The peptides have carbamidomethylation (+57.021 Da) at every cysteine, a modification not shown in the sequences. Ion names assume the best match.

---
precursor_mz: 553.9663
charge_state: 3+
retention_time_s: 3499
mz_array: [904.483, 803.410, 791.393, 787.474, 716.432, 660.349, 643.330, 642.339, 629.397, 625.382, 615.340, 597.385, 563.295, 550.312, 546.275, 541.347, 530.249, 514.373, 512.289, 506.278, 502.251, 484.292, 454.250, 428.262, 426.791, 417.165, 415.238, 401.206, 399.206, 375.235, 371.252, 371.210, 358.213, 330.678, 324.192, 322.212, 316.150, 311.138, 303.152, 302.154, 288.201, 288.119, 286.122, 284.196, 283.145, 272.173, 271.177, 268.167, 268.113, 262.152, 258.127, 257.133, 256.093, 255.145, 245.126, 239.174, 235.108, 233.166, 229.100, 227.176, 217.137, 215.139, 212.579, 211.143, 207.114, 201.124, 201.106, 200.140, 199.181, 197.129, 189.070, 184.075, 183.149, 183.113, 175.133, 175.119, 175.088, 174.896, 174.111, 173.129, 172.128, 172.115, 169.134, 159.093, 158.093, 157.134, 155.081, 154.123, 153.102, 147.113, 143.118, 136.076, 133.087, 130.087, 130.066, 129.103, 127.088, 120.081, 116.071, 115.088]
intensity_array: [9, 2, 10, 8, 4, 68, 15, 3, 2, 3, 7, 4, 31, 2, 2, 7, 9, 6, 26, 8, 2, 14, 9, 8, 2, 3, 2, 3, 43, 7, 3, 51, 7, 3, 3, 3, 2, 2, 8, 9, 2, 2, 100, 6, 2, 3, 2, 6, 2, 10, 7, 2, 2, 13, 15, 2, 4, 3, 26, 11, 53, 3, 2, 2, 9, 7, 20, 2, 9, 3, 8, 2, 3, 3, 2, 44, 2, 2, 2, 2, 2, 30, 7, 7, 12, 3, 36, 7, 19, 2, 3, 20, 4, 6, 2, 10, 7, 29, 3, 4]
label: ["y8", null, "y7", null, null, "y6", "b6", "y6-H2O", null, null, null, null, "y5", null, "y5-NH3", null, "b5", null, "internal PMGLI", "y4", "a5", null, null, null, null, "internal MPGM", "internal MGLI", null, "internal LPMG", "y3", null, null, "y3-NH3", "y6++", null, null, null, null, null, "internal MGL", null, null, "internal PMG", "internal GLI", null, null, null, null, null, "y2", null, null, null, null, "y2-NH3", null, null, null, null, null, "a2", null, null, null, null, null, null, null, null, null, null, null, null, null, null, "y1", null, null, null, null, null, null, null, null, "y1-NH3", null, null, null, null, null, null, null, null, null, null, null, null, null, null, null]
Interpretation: MLPMGLIIMPGMISR
ID confidence: high, 99%
Calculated mass: 1658.8744 Da
Error: +1.6 ppm
Share of listed intensity explained: 49%
From protein: Sodium/mannose cotransporter SLC5A10 (SLC5A10, A0PJK1)
Location: 309-323
Order taken from the database: M1-G5

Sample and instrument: The sample under study is from Homo sapiens. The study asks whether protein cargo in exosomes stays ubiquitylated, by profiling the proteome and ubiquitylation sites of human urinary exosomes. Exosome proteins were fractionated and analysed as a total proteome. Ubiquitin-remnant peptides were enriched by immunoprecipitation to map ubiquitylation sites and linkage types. Conditions of this sample: material: urinary exosomes. The protease here was trypsin. For these spectra the fragmentation method was HCD.